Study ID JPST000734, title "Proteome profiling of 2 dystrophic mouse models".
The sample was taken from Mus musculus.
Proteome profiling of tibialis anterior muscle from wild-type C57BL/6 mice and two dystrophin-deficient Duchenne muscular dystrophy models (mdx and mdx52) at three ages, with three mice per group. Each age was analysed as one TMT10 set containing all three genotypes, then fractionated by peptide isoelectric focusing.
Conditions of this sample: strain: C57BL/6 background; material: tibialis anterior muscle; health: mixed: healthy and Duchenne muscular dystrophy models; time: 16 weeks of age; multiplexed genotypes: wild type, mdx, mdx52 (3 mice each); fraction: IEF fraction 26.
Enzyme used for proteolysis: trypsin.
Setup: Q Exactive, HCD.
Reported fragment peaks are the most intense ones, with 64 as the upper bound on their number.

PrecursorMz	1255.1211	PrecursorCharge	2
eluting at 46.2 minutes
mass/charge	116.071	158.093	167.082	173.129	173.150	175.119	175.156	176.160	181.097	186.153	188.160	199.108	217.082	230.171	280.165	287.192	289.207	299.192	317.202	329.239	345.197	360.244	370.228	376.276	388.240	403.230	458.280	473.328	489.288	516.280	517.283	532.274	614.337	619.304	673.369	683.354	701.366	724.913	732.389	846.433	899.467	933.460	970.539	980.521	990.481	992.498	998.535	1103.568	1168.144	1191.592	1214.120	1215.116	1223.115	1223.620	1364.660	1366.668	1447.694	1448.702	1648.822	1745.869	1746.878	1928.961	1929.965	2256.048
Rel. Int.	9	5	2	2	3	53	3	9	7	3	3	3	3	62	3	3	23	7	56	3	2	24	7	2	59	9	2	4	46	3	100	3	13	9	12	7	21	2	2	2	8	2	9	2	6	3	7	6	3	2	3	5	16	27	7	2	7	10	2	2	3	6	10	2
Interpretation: [TMT6plex]-SAEPSPTVM[Oxidation]SSSLGSNLSELDR - 0.99
PTMs: a TMT 6/10/11-plex tag on the N-terminus and oxidation on M9
Cleavages seen: 17 of 21
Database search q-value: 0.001
Observed mass: 2508.228 Da
Residues whose order the peaks leave open: P6-T7, L20-D21
Marked peaks: 175.119 (y1) | 403.230 (y3) | 532.274 (y4) | 619.304 (y5) | 732.389 (y6) | 846.433 (y7) | 933.460 (y8) | 990.481 (y9) | 1103.568 (y10) | 1364.660 (y13) | 317.202 (b1) | 388.240 (b2) | 517.283 (b3) | 614.337 (b4) | 701.366 (b5) | 899.467 (b7) | 998.535 (b8) | 158.093 (y1-NH3) | 1447.694 (y14-CH4SO) | 1928.961 (y19-CH4SO) | 370.228 (b2-H2O) | 683.354 (b5-H2O) | 980.521 (b8-H2O) | 289.207 (a1) | 360.244 (a2) | 489.288 (a3) | 673.369 (a5) | 970.539 (a8) | 1223.115 (prec-CH4SO 2+) | 181.097 (internal PT-H2O) | 199.108 (internal PT) | 217.082 (internal SE) | 230.171 (intact tag) | 1223.620 (prec-CH4SO 2+ M+1) | 1448.702 (y14-CH4SO M+1) | 1929.965 (y19-CH4SO M+1)